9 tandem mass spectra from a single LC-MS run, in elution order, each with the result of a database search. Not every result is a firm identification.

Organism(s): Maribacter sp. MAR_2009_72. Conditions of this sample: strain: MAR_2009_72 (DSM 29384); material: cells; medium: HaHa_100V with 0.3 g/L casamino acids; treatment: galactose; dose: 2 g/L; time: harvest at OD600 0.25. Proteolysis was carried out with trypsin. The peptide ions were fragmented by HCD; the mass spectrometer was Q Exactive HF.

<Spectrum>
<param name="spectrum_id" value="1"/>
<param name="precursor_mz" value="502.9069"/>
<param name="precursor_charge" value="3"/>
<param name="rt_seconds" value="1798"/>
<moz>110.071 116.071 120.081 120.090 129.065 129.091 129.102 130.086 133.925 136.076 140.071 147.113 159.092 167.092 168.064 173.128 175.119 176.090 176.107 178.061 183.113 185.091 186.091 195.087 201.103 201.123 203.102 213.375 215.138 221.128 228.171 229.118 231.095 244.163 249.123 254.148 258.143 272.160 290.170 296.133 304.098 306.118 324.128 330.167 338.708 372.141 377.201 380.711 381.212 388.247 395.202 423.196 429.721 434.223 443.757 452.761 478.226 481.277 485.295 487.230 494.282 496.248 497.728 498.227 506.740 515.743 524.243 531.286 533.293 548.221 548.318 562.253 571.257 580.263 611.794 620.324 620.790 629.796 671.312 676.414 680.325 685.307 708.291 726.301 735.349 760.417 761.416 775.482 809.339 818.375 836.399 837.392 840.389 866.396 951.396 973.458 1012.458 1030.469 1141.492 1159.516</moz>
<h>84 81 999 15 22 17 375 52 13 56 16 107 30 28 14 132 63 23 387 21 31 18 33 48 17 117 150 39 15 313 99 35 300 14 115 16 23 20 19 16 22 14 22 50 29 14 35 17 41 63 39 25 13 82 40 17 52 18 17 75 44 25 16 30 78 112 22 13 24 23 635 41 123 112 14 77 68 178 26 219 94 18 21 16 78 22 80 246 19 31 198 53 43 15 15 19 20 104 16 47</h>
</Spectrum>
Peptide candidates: {"FTVEGHTDSVGSE(+14.02)K": 0.90}
PTMs: methylation on E13 | Error: -0.6 ppm | Matched intensity: 61% | Cleavages seen: 13 of 13
Peak annotations: 110.071 (imm. H), 120.081 (imm. F), 129.102 (y1-H2O), 130.086 (y1-NH3), 147.113 (y1), 167.092 (internal-GH-CO), 173.128 (internal-TV-CO), 183.113 (internal-TV-H2O), 195.087 (internal-GH), 201.123 (internal-TV), 203.102 (internal-SE(+14.02)-CO), 221.128 (a2), 229.118 (internal-VE), 231.095 (internal-SE(+14.02)), 249.123 (b2), 258.143 (y5-H2O^2), 272.160 (y2-H2O), 290.170 (y2), 296.133 (internal-GHT), 306.118 (internal-EGH-H2O), 324.128 (internal-EGH), 330.167 (internal-TVE), 377.201 (y3), 423.196 (internal-VEGH), 434.223 (y4), 478.226 (y9-H2O^2), 487.230 (y9^2), 506.740 (y10-H2O^2), 515.743 (y10^2), 533.293 (y5), 571.257 (y11-H2O^2), 580.263 (y11^2), 620.324 (y6), 620.790 (y12-H2O^2), 629.796 (y12^2), 671.312 (b6), 680.325 (y13^2), 735.349 (y7), 836.399 (y8), 973.458 (y9), 1012.458 (y10-H2O), 1030.469 (y10), 1159.516 (y11)

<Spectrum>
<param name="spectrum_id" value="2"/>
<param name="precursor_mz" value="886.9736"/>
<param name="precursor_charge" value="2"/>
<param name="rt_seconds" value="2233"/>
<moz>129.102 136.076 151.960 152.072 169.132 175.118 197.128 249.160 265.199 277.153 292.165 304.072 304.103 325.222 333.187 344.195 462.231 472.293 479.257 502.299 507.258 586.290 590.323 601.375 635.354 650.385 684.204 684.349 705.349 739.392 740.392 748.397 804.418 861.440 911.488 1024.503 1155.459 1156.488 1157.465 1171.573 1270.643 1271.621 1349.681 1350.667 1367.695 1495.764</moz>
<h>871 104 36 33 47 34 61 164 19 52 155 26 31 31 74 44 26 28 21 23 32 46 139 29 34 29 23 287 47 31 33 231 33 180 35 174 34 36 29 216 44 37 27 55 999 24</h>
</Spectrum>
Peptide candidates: {"LYKPVFYGVDKETGR with an M+1 precursor": 0.99}
PTMs: none | Matched intensity: 72% | Cleavages seen: 12 of 14
Peak annotations: 136.076 (imm. Y), 169.132 (internal-PV-CO), 175.118 (y1), 197.128 (internal-PV), 249.160 (a2), 277.153 (b2), 292.165 (internal-YK), 325.222 (internal-KPV), 333.187 (y3), 344.195 (internal-PVF), 462.231 (y4), 472.293 (internal-KPVF), 502.299 (b4), 507.258 (internal-PVFY), 586.290 (y10^2), 590.323 (y5), 601.375 (b5), 684.349 (y12^2), 705.349 (y6), 739.392 (y13-H2O^2), 748.397 (y13^2), 804.418 (y7), 861.440 (y8), 911.488 (b7), 1024.503 (y9), 1171.573 (y10), 1270.643 (y11), 1349.681 (y12-H2O), 1350.667 (y12-NH3), 1367.695 (y12)

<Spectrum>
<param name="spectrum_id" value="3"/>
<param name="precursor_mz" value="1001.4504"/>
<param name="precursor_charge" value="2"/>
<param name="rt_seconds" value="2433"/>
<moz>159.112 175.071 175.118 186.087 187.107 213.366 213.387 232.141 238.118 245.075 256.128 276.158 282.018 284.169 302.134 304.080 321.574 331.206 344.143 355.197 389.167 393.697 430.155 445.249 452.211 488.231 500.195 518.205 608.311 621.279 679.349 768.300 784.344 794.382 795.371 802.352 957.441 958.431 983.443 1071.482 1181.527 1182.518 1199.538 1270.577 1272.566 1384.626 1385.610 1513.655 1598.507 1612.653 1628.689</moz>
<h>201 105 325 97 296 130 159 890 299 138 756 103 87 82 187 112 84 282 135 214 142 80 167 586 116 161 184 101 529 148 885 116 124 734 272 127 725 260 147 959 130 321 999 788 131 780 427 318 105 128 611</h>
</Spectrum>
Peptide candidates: {"VSSVDENAQNYDAYNVGR with an M+1 precursor": 0.99}
PTMs: none | Matched intensity: 80% | Cleavages seen: 15 of 17
Peak annotations: 159.112 (a2), 175.071 (internal-SS), 175.118 (y1), 186.087 (internal-NA), 187.107 (b2), 232.141 (y2), 245.075 (internal-DE), 256.128 (b3-H2O), 302.134 (internal-SVD), 331.206 (y3), 344.143 (internal-VDE), 355.197 (b4-H2O), 389.167 (internal-SSVD), 430.155 (internal-DENA), 445.249 (y4), 488.231 (b5), 608.311 (y5), 679.349 (y6), 784.344 (b8-H2O), 794.382 (y7), 802.352 (b8), 957.441 (y8), 1071.482 (y9), 1181.527 (y10-H2O), 1182.518 (y10-NH3), 1199.538 (y10), 1270.577 (y11), 1384.626 (y12), 1513.655 (y13), 1628.689 (y14)

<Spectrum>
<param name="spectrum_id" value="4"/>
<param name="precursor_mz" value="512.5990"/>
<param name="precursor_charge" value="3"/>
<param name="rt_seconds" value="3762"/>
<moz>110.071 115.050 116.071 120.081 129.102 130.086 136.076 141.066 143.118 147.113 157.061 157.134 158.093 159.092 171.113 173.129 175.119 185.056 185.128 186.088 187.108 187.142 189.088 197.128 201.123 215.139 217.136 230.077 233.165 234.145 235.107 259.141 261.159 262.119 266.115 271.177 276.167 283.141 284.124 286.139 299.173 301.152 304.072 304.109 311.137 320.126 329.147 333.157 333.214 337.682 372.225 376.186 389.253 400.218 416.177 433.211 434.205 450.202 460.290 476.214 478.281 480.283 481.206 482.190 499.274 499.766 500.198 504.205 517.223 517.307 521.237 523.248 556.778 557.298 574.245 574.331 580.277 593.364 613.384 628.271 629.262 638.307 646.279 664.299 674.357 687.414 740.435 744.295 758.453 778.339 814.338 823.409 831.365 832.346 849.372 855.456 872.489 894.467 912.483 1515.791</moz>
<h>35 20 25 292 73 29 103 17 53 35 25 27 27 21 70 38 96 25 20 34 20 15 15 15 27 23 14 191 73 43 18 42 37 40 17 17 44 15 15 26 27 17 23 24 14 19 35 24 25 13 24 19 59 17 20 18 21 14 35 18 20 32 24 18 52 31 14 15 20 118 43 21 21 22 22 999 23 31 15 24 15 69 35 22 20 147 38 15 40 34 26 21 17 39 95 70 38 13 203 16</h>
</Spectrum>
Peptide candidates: {"NN(+0.98)VSTFNAIGGALTR": 0.65, "N(+0.98)NVSTFNAIGGALTR": 0.30}
The peaks do not settle the modification site.
Peak annotations (best match): 115.050 (internal-GG), 120.081 (imm. F), 143.118 (internal-IG-CO), 157.134 (internal-AI-CO), 158.093 (y1-NH3), 171.113 (internal-IG), 175.119 (y1), 185.128 (internal-AI), 186.088 (internal-NA), 187.108 (internal-VS), 187.142 (internal-LT-CO), 189.088 (internal-ST), 197.128 (internal-LT-H2O), 215.139 (internal-LT), 230.077 (b2), 259.141 (y2-NH3), 262.119 (internal-FN), 276.167 (y2), 299.173 (internal-NAI), 301.152 (a3), 311.137 (b3-H2O), 329.147 (b3), 333.157 (internal-FNA), 372.225 (y3-NH3), 389.253 (y3), 416.177 (b4), 434.205 (internal-TFNA), 450.202 (internal-STFN), 460.290 (y4), 500.198 (b5-NH3), 517.223 (b5), 517.307 (y5), 557.298 (y6-NH3), 574.331 (y6), 646.279 (b6-H2O), 664.299 (b6), 687.414 (y7), 740.435 (y8-H2O), 758.453 (y8), 778.339 (b7), 831.365 (b8-H2O), 832.346 (b8-NH3), 849.372 (b8), 855.456 (y9-NH3), 872.489 (y9)

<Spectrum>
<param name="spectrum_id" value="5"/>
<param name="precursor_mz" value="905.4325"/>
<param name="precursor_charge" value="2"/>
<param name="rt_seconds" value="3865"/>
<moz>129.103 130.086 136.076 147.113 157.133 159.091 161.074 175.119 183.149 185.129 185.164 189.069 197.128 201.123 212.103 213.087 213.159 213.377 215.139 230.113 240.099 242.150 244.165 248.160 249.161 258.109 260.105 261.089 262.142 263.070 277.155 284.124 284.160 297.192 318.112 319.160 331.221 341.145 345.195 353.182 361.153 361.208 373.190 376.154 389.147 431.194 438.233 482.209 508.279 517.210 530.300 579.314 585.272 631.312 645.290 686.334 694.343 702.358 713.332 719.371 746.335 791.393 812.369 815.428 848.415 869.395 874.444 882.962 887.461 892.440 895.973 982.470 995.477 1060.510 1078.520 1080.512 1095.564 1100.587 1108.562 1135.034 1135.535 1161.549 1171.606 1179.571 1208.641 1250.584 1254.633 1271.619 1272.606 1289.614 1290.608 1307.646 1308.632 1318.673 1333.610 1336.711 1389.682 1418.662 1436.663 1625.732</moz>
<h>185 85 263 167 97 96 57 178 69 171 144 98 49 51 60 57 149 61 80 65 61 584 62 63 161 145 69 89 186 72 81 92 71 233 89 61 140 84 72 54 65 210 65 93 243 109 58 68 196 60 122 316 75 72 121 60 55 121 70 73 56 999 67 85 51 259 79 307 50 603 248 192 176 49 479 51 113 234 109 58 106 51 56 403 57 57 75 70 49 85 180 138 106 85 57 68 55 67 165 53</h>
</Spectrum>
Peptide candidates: {"IAGMEQTWTPDAFVDK with an M+1 precursor": 0.99}
PTMs: none | Matched intensity: 53% | Cleavages seen: 13 of 15
Peak annotations: 129.103 (y1-H2O), 130.086 (y1-NH3), 147.113 (y1), 157.133 (a2), 159.091 (imm. W), 161.074 (internal-GM-CO), 185.129 (b2), 189.069 (internal-GM), 212.103 (internal-QT-H2O), 213.087 (internal-PD), 230.113 (internal-QT), 240.099 (internal-EQ-H2O), 242.150 (b3), 258.109 (internal-EQ), 260.105 (internal-AGM), 261.089 (internal-ME), 262.142 (y2), 284.124 (internal-PDA), 318.112 (internal-GME), 345.195 (a4), 361.208 (y3), 373.190 (b4), 389.147 (internal-MEQ), 431.194 (internal-PDAF), 508.279 (y4), 579.314 (y5), 645.290 (internal-PDAFVD), 694.343 (y6), 713.332 (b7-H2O), 791.393 (y7), 892.440 (y8), 1060.510 (y9-H2O), 1078.520 (y9), 1161.549 (y10-H2O), 1179.571 (y10), 1289.614 (y11-H2O), 1290.608 (y11-NH3), 1418.662 (y12-H2O), 1436.663 (y12)

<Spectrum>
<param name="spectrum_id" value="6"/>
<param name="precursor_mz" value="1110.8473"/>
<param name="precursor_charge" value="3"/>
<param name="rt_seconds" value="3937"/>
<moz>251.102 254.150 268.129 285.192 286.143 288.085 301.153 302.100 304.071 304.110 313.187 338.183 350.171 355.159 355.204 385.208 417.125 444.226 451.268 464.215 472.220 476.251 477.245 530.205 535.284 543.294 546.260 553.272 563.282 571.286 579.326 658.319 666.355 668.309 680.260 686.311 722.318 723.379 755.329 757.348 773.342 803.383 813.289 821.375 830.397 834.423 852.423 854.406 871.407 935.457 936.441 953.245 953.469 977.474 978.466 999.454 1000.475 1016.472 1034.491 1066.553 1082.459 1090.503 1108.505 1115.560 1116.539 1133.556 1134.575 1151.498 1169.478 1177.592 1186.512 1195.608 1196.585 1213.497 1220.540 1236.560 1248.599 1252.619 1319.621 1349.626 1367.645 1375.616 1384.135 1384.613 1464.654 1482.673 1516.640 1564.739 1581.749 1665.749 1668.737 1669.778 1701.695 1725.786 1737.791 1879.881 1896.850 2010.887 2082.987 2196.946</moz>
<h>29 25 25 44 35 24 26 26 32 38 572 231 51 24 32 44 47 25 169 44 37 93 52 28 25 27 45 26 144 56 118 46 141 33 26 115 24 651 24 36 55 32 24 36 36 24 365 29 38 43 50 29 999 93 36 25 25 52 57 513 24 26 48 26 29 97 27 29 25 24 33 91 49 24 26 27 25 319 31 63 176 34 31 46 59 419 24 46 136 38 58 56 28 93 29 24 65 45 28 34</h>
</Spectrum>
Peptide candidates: {"NVVYSPSTWVDANGNGSVDDGEITEGSQLYR with an M+1 precursor": 0.85, "NVVYSPSTWVDAN(+0.98)GNGSVDDGEITEGSQLYR": 0.10}
The extra dalton could be deamidation or an isotope peak.
PTMs: none | Matched intensity: 80% | Cleavages seen: 22 of 30
Peak annotations (best match): 251.102 (internal-YS), 285.192 (a3), 288.085 (internal-DDG), 302.100 (internal-DGE), 313.187 (b3), 338.183 (y2), 350.171 (internal-VYS), 417.125 (internal-DDGE), 451.268 (y3), 472.220 (internal-PSTW), 476.251 (b4), 477.245 (y8^2), 546.260 (b5-NH3), 563.282 (b5), 571.286 (internal-PSTWV), 579.326 (y4), 666.355 (y5), 686.311 (internal-PSTWVD), 723.379 (y6), 830.397 (b8-H2O), 834.423 (y7-H2O), 852.423 (y7), 854.406 (y16-H2O^2), 935.457 (y8-H2O), 936.441 (y8-NH3), 953.469 (y8), 1016.472 (b9-H2O), 1034.491 (b9), 1066.553 (y9), 1115.560 (b10-H2O), 1116.539 (b10-NH3), 1133.556 (b10), 1177.592 (y10-H2O), 1195.608 (y10), 1248.599 (b11), 1252.619 (y11), 1319.621 (b12), 1349.626 (y12-H2O), 1367.645 (y12), 1375.616 (y26-NH3^2), 1384.135 (y26^2), 1464.654 (y13-H2O), 1482.673 (y13), 1564.739 (y14-NH3), 1581.749 (y14), 1725.786 (y16), 1896.850 (y18), 2010.887 (y19), 2196.946 (y21)

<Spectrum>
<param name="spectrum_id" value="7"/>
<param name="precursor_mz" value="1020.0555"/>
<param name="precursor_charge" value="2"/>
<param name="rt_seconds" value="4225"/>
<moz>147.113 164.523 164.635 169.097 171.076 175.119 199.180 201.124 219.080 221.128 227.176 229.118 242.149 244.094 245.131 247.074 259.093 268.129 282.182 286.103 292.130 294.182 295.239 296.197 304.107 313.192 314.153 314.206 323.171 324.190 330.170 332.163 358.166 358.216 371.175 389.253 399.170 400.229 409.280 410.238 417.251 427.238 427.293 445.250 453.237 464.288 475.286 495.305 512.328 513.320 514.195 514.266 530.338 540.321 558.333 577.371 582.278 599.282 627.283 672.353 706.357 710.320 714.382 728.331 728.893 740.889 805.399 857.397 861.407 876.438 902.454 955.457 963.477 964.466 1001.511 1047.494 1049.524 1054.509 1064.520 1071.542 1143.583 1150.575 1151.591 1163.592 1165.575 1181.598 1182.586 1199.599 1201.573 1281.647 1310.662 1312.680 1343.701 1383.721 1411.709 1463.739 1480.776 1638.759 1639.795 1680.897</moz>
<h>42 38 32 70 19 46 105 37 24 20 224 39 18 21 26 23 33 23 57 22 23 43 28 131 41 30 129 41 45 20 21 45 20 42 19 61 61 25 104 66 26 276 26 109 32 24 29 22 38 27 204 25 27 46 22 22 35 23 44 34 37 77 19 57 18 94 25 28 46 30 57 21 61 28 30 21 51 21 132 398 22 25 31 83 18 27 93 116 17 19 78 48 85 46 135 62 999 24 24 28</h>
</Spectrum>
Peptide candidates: {"LLMSIPAIQPINNEDLTR with an M+1 precursor": 0.99}
PTMs: none | Matched intensity: 56% | Cleavages seen: 11 of 17
Peak annotations: 169.097 (internal-PA), 175.119 (y1), 199.180 (a2), 201.124 (internal-SI), 219.080 (internal-MS), 227.176 (b2), 229.118 (internal-DL), 242.149 (internal-IQ), 244.094 (internal-NE), 245.131 (internal-LM), 282.182 (internal-IPA), 314.153 (internal-LMS-H2O), 332.163 (internal-LMS), 358.216 (b3), 389.253 (y3), 410.238 (internal-PAIQ), 417.251 (a4), 427.238 (b4-H2O), 445.250 (b4), 530.338 (a5), 540.321 (b5-H2O), 558.333 (b5), 740.889 (y13^2), 861.407 (y7), 1054.509 (y9-NH3), 1071.542 (y9), 1181.598 (y10-H2O), 1182.586 (y10-NH3), 1199.599 (y10), 1312.680 (y11), 1383.721 (y12), 1463.739 (y13-NH3), 1480.776 (y13), 1680.897 (y15)

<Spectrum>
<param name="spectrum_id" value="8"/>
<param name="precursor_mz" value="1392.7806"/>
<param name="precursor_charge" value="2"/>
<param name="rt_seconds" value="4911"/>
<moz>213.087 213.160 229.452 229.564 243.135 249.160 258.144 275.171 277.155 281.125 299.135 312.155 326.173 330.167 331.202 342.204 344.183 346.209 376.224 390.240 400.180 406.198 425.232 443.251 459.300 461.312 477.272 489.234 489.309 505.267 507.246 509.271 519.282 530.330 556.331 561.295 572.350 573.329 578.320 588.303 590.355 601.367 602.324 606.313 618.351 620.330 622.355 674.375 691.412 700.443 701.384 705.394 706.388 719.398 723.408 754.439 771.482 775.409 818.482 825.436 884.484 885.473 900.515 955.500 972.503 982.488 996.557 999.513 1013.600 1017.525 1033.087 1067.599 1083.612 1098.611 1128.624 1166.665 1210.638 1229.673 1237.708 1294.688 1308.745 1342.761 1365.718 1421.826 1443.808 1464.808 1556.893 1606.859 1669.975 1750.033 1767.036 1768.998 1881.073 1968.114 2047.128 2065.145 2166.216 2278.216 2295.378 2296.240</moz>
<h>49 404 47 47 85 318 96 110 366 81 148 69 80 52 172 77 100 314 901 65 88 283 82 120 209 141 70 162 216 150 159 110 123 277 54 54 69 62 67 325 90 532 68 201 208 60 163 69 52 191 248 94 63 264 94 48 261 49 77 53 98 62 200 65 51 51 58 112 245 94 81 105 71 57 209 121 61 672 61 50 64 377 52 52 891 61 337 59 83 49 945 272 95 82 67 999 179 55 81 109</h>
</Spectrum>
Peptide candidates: {"VIYIETPSNPLLTITDLEAVAALAQK with an M+1 precursor": 0.99}
PTMs: none | Matched intensity: 76% | Cleavages seen: 22 of 25
Peak annotations: 213.160 (b2), 243.135 (internal-IE), 249.160 (internal-IY-CO), 258.144 (y2-NH3), 275.171 (y2), 277.155 (internal-IY), 281.125 (internal-PSN-H2O), 299.135 (internal-PSN), 312.155 (internal-ITD-H2O), 326.173 (internal-IET-H2O), 330.167 (internal-ITD), 344.183 (internal-IET), 346.209 (y3), 376.224 (b3), 390.240 (internal-IYI), 400.180 (internal-TPSN), 406.198 (internal-YIE), 443.251 (internal-ITDL), 461.312 (a4), 489.309 (b4), 507.246 (internal-YIET), 509.271 (internal-PSNPL), 519.282 (internal-IYIE), 530.330 (y5), 590.355 (a5), 601.367 (y6), 618.351 (b5), 622.355 (internal-PSNPLL), 700.443 (y7), 701.384 (b6-H2O), 719.398 (b6), 754.439 (y8-NH3), 771.482 (y8), 885.473 (b8-H2O), 900.515 (y9), 999.513 (b9-H2O), 1013.600 (y10), 1017.525 (b9), 1033.087 (y20^2), 1083.612 (y21^2), 1128.624 (y11), 1210.638 (b11-NH3), 1229.673 (y12), 1342.761 (y13), 1443.808 (y14), 1556.893 (y15), 1669.975 (y16), 1767.036 (y17), 1881.073 (y18), 1968.114 (y19), 2047.128 (y20-H2O), 2065.145 (y20), 2166.216 (y21), 2278.216 (y22-NH3)

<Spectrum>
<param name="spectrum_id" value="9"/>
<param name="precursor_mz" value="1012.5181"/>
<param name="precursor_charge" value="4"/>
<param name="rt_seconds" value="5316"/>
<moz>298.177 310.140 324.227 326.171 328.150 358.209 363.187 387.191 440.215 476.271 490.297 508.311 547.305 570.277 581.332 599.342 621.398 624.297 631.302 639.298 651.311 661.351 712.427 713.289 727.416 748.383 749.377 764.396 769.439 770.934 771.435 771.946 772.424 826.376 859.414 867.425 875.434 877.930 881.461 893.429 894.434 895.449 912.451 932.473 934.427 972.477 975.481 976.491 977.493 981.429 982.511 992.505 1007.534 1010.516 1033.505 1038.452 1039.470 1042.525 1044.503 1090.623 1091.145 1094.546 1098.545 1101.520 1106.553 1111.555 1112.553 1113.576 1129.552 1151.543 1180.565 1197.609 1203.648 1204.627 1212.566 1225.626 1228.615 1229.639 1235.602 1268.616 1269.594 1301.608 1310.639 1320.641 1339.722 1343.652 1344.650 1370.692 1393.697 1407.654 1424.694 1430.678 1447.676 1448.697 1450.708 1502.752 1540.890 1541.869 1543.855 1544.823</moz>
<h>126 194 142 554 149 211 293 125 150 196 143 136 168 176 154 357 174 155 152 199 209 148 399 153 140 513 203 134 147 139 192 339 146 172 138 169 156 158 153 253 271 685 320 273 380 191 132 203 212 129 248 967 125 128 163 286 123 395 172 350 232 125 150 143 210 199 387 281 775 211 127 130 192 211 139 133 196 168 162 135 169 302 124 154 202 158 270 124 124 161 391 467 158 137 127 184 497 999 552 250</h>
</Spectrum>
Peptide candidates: {"IVLGSEIGPSGDANNPLDILLADNNLSDVSFFSNAIDTK with an M+1 precursor": 0.80}
Peak annotations: 326.171 (internal-PLD), 363.187 (y3), 440.215 (internal-NPLD), 476.271 (y4), 547.305 (y5), 581.332 (b6-H2O), 599.342 (b6), 661.351 (y6), 712.427 (b7), 748.383 (y7), 769.439 (b8), 877.930 (y16-NH3^2), 895.449 (y8), 1042.525 (y9), 1111.555 (y10-H2O), 1112.553 (y10-H2O 13C), 1129.552 (y10), 1197.609 (y22-H2O^2), 1228.615 (y11), 1310.639 (b14), 1343.652 (y12), 1344.650 (y12 13C), 1407.654 (b15-NH3), 1424.694 (b15), 1430.678 (y13)